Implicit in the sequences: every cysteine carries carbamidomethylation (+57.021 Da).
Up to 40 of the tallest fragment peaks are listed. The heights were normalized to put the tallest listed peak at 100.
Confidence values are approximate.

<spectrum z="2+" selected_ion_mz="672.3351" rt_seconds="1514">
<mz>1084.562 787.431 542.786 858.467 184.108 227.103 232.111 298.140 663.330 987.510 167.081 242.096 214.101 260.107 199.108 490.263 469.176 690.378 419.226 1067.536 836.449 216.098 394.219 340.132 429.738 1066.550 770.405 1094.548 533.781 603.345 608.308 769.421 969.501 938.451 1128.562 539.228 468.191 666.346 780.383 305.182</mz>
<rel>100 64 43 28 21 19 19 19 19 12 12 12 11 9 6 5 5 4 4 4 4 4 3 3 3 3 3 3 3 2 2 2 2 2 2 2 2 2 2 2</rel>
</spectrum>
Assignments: 199.108: PE-CO internal | 227.103: PE internal | 232.111: a2 | 242.096: b2-H2O | 260.107: b2 | 298.140: PEA internal | 305.182: y3 | 340.132: b3-NH3 | 394.219: y8 2+ | 419.226: y4 | 429.738: y9 2+ | 468.191: b4-H2O | 469.176: b4-NH3 | 490.263: y5 | 533.781: y11-H2O 2+ | 539.228: b5-H2O | 542.786: y11 2+ | 603.345: y6 | 608.308: y12 2+ | 663.330: p-H2O 2+ | 690.378: y7 | 769.421: y8-H2O | 770.405: y8-NH3 | 787.431: y8 | 858.467: y9 | 969.501: y10-H2O | 987.510: y10 | 1066.550: y11-H2O | 1067.536: y11-NH3 | 1084.562: y11
Sequence: QMPEAPSLANSAK
Est. probability: 99%
Mods: none
Chemical formula: C56H94N16O20S
Calculated monoisotopic mass: 1342.6551 Da
Precursor mass error: +0.4 ppm
Backbone bonds with an ion: 10 of 12
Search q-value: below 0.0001
From protein: Formiminotransferase-cyclodeaminase (FEAC_16140, A0A0D8FTS9)
Observed mass: 1342.656 Da
Residues the ladder does not order: S11-K13

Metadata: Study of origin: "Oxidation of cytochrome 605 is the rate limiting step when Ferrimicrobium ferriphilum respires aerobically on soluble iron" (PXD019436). The sample was taken from Ferrimicrobium acidiphilum DSM 19497. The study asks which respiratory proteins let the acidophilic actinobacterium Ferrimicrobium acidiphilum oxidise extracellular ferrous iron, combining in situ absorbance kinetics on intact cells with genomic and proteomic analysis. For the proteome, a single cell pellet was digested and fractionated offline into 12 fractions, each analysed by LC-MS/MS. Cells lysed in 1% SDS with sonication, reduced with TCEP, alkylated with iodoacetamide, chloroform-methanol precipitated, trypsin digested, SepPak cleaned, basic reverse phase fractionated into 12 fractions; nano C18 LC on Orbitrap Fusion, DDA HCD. Recorded for this sample: strain: DSM 19497; material: cells. Digestion of the proteins employed trypsin. Measured on Orbitrap Fusion (HCD).